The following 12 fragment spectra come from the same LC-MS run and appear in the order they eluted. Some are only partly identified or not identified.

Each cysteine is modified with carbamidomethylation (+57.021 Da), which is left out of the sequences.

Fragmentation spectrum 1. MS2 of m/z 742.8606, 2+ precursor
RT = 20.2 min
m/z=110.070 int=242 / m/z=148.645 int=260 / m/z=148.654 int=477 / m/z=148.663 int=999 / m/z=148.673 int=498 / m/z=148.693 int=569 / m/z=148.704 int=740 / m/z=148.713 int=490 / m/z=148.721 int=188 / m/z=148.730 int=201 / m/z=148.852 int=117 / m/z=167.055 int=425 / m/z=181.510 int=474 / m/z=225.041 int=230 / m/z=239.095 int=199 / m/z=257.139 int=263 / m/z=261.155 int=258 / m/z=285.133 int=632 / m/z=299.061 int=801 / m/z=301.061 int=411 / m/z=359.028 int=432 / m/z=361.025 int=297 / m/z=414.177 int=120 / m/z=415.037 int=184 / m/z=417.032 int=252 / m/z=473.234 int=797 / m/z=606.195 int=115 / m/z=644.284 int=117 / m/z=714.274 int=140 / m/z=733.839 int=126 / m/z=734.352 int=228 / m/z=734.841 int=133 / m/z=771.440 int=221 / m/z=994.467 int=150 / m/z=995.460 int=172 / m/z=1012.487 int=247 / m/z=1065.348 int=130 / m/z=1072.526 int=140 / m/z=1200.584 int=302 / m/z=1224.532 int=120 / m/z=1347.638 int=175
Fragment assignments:
- 261.155: y2
- 473.234: y4
- 771.440: y7
- 1200.584: y11
- 1347.638: y12
- 285.133: b2
- 414.177: b3
- 714.274: b6
- 1012.487: b9
- 994.467: b9-H2O
- 995.460: b9-NH3
- 257.139: a2
- 734.352: parent-NH3^2
- 110.070: imm(H)
Ranking: {"HFEANN[Deamidated]GKLPDNK": "95%"}
Modified residues: deamidation on N6
Elemental formula: C64H97N19O22
Monoisotopic mass: 1483.7056 Da
Explained intensity: 30%
Protein's organism: Homo sapiens
Precursor neutral mass: 1483.707 Da

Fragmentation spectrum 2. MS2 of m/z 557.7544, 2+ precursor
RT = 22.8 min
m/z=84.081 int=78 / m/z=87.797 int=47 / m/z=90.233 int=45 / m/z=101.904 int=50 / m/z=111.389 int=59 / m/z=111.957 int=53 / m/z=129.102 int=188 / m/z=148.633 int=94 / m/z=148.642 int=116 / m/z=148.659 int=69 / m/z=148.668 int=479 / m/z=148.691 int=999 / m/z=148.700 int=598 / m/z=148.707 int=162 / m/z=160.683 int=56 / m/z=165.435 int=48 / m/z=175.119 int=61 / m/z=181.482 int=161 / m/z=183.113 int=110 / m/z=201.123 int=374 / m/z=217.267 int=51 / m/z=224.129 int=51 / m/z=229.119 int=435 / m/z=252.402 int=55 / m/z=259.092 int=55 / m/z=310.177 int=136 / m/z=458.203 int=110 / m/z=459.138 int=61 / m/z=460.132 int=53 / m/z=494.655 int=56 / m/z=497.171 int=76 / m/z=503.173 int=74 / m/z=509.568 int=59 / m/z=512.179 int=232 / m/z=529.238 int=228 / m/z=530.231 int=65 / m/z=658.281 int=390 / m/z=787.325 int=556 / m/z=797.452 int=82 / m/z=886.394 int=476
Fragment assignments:
- 175.119: y1
- 458.203: y4
- 529.238: y5
- 658.281: y6
- 787.325: y7
- 886.394: y8
- 229.119: b2
- 310.177: b3-H2O
- 201.123: a2
Ranking: {"EVVEEAEN[Ammonia-loss]GR": "70%", "none of these": "30%"}
Precursor neutral mass: 1113.494 Da

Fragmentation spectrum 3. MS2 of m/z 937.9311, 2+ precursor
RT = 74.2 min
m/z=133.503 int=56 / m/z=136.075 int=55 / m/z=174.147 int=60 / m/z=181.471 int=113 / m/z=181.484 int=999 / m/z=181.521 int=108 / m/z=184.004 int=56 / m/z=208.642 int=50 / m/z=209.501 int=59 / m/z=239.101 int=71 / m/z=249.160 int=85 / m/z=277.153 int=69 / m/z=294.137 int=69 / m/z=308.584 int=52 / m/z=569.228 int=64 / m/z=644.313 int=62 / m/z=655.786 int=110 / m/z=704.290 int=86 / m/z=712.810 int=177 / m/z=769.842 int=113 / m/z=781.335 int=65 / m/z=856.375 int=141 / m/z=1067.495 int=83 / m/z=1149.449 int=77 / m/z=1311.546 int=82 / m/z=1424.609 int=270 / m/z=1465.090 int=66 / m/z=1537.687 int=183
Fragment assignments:
- 239.101: y2
- 277.153: b2
- 644.313: b5
- 856.375: b7
- 1067.495: b9
- 655.786: b11^2
- 1424.609: b12
- 712.810: b12^2
- 1537.687: b13
- 704.290: b12-NH3^2
- 249.160: a2
- 569.228: internal-PNNEN
- 136.075: imm(Y)
Ranking: {"YLTEHPDPNNENIVGY": "99%"}
Modified residues: none
Elemental formula: C83H119N21O29
Monoisotopic mass: 1873.8483 Da
Explained intensity: 42%
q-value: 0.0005
Protein's organism: Homo sapiens
Precursor neutral mass: 1873.848 Da

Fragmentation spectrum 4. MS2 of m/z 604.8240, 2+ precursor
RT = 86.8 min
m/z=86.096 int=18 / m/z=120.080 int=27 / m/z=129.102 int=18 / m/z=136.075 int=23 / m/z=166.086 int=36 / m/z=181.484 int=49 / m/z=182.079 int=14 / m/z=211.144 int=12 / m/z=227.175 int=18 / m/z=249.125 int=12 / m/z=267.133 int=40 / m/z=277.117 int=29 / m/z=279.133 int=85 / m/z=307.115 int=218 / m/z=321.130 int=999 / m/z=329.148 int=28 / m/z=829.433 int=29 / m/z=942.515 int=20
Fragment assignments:
- 166.086: y1
- 267.133: y2
- 829.433: b7
- 942.515: b8
- 249.125: y2-H2O
- 86.096: imm(L/I)
- 120.080: imm(F)
Ranking: {"IKSEEIEITF": "85%", "none of these": "15%"}
Modified residues: none
Elemental formula: C55H89N11O19
Monoisotopic mass: 1207.6336 Da
Explained intensity: 11%
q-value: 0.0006
Protein's organism: Homo sapiens
Precursor neutral mass: 1207.633 Da

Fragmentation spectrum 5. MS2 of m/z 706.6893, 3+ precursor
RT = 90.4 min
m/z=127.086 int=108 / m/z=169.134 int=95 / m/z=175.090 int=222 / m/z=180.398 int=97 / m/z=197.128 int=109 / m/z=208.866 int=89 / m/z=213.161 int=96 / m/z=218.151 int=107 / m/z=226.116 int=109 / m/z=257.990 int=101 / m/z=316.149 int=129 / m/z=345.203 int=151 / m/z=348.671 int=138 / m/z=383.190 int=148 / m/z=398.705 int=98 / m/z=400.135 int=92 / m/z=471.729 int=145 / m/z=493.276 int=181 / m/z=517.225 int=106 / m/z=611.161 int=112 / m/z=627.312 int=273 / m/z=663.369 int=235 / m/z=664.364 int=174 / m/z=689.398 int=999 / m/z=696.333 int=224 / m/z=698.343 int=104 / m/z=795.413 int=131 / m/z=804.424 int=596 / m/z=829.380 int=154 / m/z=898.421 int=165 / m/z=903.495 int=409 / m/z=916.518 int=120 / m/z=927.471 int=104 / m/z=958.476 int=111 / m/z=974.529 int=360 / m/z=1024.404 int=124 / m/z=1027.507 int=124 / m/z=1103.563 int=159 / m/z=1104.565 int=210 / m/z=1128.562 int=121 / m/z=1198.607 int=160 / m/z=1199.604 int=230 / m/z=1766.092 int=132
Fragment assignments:
- 218.151: y2
- 493.276: y4
- 689.398: y6
- 345.203: y6^2
- 804.424: y7
- 903.495: y8
- 974.529: y9
- 1103.563: y10
- 958.476: y19^2
- 829.380: b9
- 898.421: b10-H2O
- 175.090: a2
- 169.134: internal-PV-CO
- 197.128: internal-PV
- 226.116: internal-PQ
- 316.149: internal-SVE
- 383.190: internal-AVDP
- 1104.565: y10+i
Ranking: {"AMPQSGTGVSVEAVDPVFQAK": "90%"}
Modified residues: none
Elemental formula: C92H148N24O31S
Monoisotopic mass: 2117.0463 Da
Explained intensity: 56%
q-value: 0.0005
Protein's organism: Homo sapiens
Precursor neutral mass: 2117.046 Da

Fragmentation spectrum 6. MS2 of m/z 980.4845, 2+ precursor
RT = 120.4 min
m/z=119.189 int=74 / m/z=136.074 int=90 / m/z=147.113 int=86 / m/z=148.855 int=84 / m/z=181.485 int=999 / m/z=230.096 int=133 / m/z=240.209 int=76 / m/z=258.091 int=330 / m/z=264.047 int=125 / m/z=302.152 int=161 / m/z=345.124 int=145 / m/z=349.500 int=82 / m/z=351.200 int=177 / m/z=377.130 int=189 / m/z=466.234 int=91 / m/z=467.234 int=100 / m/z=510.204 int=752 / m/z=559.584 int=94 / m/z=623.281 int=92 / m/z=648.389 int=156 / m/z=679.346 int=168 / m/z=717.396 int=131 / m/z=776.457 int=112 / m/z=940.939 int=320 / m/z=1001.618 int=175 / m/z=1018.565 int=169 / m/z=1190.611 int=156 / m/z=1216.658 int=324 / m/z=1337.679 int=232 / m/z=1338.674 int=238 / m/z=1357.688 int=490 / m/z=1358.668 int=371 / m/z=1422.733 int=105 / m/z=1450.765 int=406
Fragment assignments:
- 510.204: y4
- 623.281: y5
- 648.389: b6
- 1018.565: b9
- 1190.611: b11
- 1337.679: b12
- 1450.765: b13
- 345.124: internal-PCS
- 1338.674: b12+i
Ranking: {"VHLAQVQIEGDFLPCSF": "90%"}
Modified residues: only the fixed ones
Elemental formula: C89H134N22O26S
Monoisotopic mass: 1958.9560 Da
Explained intensity: 32%
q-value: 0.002
Protein's organism: Homo sapiens
Precursor neutral mass: 1958.954 Da

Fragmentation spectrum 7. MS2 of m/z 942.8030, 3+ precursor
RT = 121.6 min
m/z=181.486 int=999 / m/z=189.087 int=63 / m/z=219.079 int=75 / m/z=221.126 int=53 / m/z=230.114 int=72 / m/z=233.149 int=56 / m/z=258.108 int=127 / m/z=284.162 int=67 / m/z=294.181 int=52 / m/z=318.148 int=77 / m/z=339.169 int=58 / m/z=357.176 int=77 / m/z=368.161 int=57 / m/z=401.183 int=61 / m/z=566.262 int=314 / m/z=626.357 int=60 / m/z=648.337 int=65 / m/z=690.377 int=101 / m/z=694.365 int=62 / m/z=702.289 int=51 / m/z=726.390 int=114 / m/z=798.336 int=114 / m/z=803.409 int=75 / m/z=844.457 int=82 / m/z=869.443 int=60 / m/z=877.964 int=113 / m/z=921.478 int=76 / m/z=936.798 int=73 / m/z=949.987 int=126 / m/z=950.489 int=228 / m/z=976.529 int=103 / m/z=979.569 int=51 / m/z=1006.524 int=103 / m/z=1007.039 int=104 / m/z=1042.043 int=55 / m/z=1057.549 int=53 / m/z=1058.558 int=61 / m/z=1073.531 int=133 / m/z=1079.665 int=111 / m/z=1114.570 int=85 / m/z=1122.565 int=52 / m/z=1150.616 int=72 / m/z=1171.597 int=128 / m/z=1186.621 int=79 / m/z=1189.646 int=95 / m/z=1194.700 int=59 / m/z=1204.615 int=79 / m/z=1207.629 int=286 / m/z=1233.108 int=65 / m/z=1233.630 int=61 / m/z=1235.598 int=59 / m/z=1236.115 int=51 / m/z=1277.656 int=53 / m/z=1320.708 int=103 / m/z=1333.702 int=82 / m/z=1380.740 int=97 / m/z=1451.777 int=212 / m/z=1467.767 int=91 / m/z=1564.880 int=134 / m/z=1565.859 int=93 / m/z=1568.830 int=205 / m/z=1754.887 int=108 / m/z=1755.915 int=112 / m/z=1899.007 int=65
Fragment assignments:
- 368.161: y2
- 566.262: y4
- 694.365: y5
- 1073.531: y8
- 1186.621: y9
- 1754.887: y15
- 877.964: y15^2
- 921.478: y16^2
- 949.987: y17^2
- 1006.524: y18^2
- 1235.598: y22^2
- 258.108: b2
- 357.176: b3
- 1568.830: y13-H2O
- 869.443: y15-NH3^2
- 339.169: b3-H2O
- 798.336: b7-NH3
- 1122.565: b21-NH3^2
- 230.114: a2
- 936.798: parent-H2O^3
- 950.489: y17^2+i
Ranking: {"QEVENNTLGSPAASELLEHLKPTYW": "90%"}
Modified residues: none
Elemental formula: C126H192N32O42
Monoisotopic mass: 2825.3872 Da
Explained intensity: 33%
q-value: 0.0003
Protein's organism: Homo sapiens
Precursor neutral mass: 2825.387 Da

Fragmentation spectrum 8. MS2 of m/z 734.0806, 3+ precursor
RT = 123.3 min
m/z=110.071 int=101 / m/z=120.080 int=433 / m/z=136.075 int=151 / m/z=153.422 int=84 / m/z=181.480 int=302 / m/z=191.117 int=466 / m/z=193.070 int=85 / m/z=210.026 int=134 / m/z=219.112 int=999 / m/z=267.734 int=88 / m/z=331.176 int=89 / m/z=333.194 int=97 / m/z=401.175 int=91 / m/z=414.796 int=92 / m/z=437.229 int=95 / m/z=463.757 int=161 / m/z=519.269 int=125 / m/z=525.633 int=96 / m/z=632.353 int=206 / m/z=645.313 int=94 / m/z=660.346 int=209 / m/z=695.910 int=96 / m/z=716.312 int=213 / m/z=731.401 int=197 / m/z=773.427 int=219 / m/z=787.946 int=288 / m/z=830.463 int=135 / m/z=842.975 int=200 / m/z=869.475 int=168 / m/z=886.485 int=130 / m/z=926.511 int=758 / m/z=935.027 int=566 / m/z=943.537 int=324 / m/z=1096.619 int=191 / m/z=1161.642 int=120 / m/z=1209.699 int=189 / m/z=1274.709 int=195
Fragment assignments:
- 926.511: y8
- 463.757: y8^2
- 1096.619: y10
- 1209.699: y11
- 842.975: y15^2
- 886.485: y16^2
- 935.027: y17^2
- 219.112: b2
- 1161.642: b11
- 1274.709: b12
- 191.117: a2
- 519.269: internal-PVGQH
- 632.353: internal-PVGQHI
- 660.346: internal-PSPQHI
- 110.071: imm(H)
- 120.080: imm(F)
- 136.075: imm(Y)
Ranking: {"FALPSPQHILGLPVGQHIYL": "90%"}
Modified residues: none
Elemental formula: C106H162N26O25
Monoisotopic mass: 2199.2204 Da
Explained intensity: 64%
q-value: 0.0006
Protein's organism: Homo sapiens
Precursor neutral mass: 2199.220 Da

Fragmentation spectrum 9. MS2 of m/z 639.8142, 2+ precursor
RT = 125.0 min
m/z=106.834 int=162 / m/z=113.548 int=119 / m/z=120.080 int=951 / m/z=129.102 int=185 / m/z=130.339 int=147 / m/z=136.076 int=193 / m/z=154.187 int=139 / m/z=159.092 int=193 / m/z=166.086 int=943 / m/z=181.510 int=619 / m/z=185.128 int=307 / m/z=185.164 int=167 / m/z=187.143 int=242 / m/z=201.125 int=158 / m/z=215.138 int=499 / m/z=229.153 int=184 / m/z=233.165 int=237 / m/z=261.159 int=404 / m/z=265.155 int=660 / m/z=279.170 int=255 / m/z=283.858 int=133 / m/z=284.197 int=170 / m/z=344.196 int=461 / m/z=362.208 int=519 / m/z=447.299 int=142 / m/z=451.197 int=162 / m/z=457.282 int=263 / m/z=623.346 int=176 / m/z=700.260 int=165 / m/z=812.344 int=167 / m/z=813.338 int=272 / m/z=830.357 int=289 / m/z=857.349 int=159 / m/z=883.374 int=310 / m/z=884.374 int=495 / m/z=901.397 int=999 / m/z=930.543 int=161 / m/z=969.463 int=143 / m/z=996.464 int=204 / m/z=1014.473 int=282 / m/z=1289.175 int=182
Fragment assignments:
- 166.086: y1
- 265.155: y2
- 830.357: b8
- 901.397: b9
- 1014.473: b10
- 812.344: b8-H2O
- 813.338: b8-NH3
- 883.374: b9-H2O
- 884.374: b9-NH3
- 996.464: b10-H2O
- 185.128: internal-LA
- 187.143: internal-TL-CO
- 215.138: internal-TL
- 284.197: internal-ALV
- 120.080: imm(F)
Ranking: {"AEDNADTLALVF": "85%", "none of these": "15%"}
Modified residues: none
Elemental formula: C56H87N13O21
Monoisotopic mass: 1277.6139 Da
Explained intensity: 54%
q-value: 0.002
Protein's organism: Homo sapiens
Precursor neutral mass: 1277.614 Da

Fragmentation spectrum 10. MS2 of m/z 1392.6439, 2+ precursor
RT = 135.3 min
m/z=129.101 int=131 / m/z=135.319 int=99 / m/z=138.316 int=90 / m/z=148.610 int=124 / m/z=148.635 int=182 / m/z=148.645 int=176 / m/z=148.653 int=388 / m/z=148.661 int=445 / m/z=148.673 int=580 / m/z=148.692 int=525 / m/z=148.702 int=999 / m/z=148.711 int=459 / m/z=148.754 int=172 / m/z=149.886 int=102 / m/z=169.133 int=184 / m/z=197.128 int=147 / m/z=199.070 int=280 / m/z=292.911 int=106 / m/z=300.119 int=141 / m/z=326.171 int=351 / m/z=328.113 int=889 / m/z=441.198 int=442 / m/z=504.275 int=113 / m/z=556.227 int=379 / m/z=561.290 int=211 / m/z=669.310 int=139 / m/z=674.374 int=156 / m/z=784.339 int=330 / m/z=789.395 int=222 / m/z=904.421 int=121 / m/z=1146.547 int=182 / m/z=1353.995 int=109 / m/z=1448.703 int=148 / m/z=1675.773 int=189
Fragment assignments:
- 504.275: y4
- 561.290: y5
- 674.374: y6
- 789.395: y7
- 904.421: y8
- 1146.547: y10
- 1675.773: y15
- 199.070: b2
- 328.113: b3
- 441.198: b4
- 300.119: a3
- 326.171: internal-PVE
- 556.227: internal-PVEDD
- 669.310: internal-PVEDDI
Ranking: {"[Delta:H(2)C(2)]-DGELPVEDDIDLSDVELDDLGKDEL": "40%", "none of these": "60%"}
Precursor neutral mass: 2783.273 Da

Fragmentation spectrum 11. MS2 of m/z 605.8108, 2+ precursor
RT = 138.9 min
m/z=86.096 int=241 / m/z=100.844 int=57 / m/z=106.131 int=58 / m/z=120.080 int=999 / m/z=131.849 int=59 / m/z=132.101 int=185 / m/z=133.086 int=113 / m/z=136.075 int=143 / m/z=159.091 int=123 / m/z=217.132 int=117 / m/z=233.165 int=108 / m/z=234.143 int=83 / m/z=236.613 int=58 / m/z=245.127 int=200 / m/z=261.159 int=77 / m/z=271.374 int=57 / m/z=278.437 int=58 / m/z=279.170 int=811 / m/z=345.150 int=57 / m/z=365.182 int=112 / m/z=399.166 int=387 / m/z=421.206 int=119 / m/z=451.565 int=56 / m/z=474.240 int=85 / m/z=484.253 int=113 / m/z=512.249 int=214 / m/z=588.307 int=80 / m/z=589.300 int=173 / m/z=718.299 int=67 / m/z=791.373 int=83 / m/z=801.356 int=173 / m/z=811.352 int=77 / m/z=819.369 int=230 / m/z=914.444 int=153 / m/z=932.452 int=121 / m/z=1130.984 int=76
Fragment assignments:
- 132.101: y1
- 279.170: y2
- 421.206: b4
- 819.369: b7
- 932.452: b8
- 261.159: y2-H2O
- 801.356: b7-H2O
- 914.444: b8-H2O
- 791.373: a7
- 399.166: internal-PDW
- 512.249: internal-PDWI
- 86.096: imm(L/I)
- 120.080: imm(F)
- 136.075: imm(Y)
- 159.091: imm(W)
Ranking: {"VGYTPDWIFL": "85%", "none of these": "15%"}
Modified residues: none
Elemental formula: C61H83N11O15
Monoisotopic mass: 1209.6070 Da
Explained intensity: 69%
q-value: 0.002
Precursor neutral mass: 1209.607 Da

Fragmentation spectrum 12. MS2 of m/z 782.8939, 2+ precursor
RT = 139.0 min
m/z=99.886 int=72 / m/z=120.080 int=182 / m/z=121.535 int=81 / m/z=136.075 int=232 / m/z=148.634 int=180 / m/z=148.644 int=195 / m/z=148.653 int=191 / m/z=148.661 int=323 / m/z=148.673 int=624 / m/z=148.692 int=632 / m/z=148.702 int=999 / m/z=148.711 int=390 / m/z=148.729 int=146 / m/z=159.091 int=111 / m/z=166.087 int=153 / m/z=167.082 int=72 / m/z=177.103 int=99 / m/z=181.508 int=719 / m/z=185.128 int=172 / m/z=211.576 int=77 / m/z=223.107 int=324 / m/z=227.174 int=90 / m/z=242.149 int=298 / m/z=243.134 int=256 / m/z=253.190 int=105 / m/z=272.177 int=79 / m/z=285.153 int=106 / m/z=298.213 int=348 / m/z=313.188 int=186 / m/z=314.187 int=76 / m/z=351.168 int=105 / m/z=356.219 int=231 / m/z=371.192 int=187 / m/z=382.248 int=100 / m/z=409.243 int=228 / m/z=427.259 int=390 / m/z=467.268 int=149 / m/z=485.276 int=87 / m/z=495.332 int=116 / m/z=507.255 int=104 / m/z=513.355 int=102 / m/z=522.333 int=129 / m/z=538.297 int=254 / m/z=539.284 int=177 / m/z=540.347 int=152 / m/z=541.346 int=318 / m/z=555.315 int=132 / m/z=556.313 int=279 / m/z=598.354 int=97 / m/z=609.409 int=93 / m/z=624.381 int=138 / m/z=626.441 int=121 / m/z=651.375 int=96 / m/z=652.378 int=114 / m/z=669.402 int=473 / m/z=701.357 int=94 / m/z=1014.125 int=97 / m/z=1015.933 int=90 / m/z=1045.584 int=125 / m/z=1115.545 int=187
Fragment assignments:
- 166.087: y1
- 223.107: y2
- 351.168: y4
- 507.255: y6
- 1115.545: b11
- 272.177: a2
- 120.080: imm(F)
- 159.091: imm(W)
Ranking: {"WLDPGAFGTLGVGAGF": "75%", "none of these": "25%"}
Precursor neutral mass: 1563.773 Da

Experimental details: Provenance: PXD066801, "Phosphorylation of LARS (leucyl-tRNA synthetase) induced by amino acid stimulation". Material from Homo sapiens was analysed. The study asks which post-translational modifications leucyl-tRNA synthetase (LARS) acquires when cells are stimulated with amino acids, linked to its lysosomal, mTORC1-activating role. FLAG-tagged LARS expressed in HEK293T cells was affinity-purified after 24 h amino acid starvation or after 1 h amino acid restimulation, and the LARS gel band was analysed for phosphorylation. Recorded for this sample: strain: HEK293T; material: cells; genotype: overexpression of FLAG-tagged LARS; extract: anti-FLAG affinity purification, in-gel digest of LARS band. Digestion enzyme: trypsin. MS/MS acquired on Orbitrap Eclipse.